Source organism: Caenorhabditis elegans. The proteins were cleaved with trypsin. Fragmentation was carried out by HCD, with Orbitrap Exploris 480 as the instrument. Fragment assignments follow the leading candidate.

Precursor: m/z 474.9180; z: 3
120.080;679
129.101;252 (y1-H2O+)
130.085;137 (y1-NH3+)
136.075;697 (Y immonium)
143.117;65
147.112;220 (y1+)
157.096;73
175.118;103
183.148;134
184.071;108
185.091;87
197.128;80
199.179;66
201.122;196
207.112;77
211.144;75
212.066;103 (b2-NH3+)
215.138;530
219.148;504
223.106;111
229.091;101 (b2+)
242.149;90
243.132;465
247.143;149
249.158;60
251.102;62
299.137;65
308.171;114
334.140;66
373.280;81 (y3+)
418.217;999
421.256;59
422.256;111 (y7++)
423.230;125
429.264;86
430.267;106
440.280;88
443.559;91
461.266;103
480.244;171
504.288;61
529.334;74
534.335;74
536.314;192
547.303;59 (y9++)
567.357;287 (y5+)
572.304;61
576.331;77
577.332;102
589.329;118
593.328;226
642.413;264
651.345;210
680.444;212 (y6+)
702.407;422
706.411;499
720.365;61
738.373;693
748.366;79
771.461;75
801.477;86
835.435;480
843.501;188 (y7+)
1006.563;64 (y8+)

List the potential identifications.
NNTSYYLGHLIK
Posterior probability: 0.99